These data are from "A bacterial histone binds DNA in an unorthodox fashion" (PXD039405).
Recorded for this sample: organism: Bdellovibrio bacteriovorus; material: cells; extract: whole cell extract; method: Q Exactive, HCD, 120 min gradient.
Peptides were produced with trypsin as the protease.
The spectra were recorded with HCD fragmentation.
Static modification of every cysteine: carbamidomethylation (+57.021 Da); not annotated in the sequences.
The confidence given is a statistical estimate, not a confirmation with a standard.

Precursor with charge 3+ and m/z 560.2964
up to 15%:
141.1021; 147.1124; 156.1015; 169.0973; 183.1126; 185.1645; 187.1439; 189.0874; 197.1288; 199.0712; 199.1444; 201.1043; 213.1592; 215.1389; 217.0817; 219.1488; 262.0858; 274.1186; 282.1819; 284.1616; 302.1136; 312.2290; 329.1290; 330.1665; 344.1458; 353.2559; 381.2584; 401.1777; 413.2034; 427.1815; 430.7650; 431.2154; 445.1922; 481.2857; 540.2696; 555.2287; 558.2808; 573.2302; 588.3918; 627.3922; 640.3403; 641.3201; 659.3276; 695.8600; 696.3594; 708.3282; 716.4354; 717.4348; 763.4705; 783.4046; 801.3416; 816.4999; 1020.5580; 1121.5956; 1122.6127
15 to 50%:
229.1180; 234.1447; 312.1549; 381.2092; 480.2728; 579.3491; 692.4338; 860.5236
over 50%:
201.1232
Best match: DIDTLTCPALVVFSK (99%)
Formula: C75H123N17O24S; Intensity explained: 76%; Backbone bonds with an ion: 12 of 14; Order taken from the database: D1-I2
Fragment matches: 147.11 y1; 234.14 y2; 381.21 y3; 579.35 y5; 692.43 y6; 763.47 y7; 860.52 y8; 430.77 y8²⁺; 1020.56 y9; 1121.60 y10; 229.12 b2; 344.15 b3; 445.19 b4; 558.28 b5; 659.33 b6; 427.18 b4-H2O; 540.27 b5-H2O; 801.34 b7-H2O; 201.12 a2; 141.10 internal PA-CO; 169.10 internal PA; 185.16 internal LV-CO; 187.14 internal TL-CO; 189.09 internal DT-CO; 197.13 internal TL-H2O; 199.07 internal DT-H2O; 199.14 internal VV; 213.16 internal LV; 215.14 internal TL; 217.08 internal DT; 262.09 internal TC; 282.18 internal PAL; 312.15 internal IDT-H2O; 312.23 internal LVV; 329.13 internal CPA; 330.17 internal IDT; 431.22 internal DTLT